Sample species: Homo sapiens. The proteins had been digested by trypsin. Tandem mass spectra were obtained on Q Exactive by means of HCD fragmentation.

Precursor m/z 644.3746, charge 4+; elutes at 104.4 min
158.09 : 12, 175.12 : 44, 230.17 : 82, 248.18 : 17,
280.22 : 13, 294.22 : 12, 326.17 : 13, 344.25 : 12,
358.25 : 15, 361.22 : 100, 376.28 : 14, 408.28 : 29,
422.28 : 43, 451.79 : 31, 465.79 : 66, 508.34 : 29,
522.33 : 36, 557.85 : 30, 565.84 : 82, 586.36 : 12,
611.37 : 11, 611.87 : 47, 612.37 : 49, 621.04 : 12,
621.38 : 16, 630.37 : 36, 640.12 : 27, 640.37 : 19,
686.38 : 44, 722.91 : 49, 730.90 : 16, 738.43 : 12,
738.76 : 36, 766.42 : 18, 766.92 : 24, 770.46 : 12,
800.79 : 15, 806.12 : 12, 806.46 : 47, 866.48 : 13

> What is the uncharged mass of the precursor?
It comes to 2573.469 Da, via (m/z − 1.00728) × 4.

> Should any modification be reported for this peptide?
Yes, report a TMT 6/10/11-plex tag on the N-terminus, a TMT 6/10/11-plex tag on K1 and a TMT 6/10/11-plex tag on K12.

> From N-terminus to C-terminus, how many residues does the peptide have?
It contains 18 residues.

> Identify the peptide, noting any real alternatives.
{"[TMT6plex]-K[TMT6plex]QQSIAGSADSK[TMT6plex]PIDVSR": "99%"}

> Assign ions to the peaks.
mz,ion
158.09,y1-17
175.12,y1
230.17,whole tag
294.22,b1(2+)
326.17,int. PID
358.25,b2(2+)
361.22,y3
422.28,b3(2+)
465.79,b4(2+)
522.33,b5(2+)
557.85,b6(2+)
565.84,y8(2+)
586.36,b7(2+)
630.37,b12(3+)
640.12,p-17(4+)
640.37,p-17(4+) M+1
686.38,y6
722.91,b10(2+)
730.90,y12(2+)
738.76,b15(3+)
766.42,b11(2+)
766.92,b11(2+) M+1
866.48,y15(2+)

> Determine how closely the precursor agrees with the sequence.
Theory gives m/z 644.3759; the error is then -2.0 ppm.

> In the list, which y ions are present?
y1, y3, y6, y8, y12 and y15.

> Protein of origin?
Aminoacyl tRNA synthase complex-interacting multifunctional protein 1 (AIMP1, Q12904), residues 137 to 154.

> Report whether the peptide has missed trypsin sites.
1 missed: after K1.